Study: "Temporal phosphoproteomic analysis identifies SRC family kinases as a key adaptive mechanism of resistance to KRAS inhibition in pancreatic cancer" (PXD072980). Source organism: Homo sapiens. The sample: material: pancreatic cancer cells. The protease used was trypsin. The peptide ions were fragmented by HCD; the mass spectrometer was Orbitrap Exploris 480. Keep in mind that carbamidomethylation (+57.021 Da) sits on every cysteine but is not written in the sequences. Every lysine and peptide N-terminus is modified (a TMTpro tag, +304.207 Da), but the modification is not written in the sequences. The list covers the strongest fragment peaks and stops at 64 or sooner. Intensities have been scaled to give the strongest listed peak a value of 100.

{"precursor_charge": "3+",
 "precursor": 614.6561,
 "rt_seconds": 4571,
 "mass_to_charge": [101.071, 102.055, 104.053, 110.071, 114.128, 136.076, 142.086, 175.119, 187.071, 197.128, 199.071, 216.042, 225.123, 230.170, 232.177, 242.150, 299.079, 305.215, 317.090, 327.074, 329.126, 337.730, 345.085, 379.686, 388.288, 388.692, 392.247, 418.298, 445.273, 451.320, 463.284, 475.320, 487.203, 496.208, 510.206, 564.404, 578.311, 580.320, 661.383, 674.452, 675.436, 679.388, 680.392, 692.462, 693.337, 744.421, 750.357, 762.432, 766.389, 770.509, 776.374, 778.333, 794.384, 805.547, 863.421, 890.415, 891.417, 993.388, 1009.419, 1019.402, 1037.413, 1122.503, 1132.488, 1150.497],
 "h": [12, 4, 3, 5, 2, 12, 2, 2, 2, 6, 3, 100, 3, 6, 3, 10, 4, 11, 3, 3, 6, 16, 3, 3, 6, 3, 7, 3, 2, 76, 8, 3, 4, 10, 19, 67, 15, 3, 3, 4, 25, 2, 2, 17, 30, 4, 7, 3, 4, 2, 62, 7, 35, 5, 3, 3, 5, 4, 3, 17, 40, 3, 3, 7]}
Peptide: SADDTY[Phospho]LQLK
Probability: 0.99
Monoisotopic mass: 1840.9469 Da
Mass error: -0.2 ppm
Share of listed intensity explained: 78%
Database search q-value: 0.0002
Protein's organism: Homo sapiens
Observed mass: 1840.946 Da
Residues whose order the peaks leave open: none
Assigned peaks:
101.071,immonium Q
136.076,immonium Y
187.071,AD internal
216.042,immonium Y(ph)
242.150,LQ internal
305.215,tag ion
317.090,TY[Phospho]-CO internal
327.074,TY[Phospho]-H2O internal
345.085,TY[Phospho] internal
392.247,b1
445.273,b2-H2O
451.320,y1
463.284,b2
564.404,y2
578.311,b3
674.452,y3-H2O
675.436,y3-NH3
692.462,y3
693.337,b4
766.389,a5
776.374,b5-H2O
794.384,b5
805.547,y4
1009.419,a6
1019.402,b6-H2O
1037.413,b6
1122.503,a7
1132.488,b7-H2O
1150.497,b7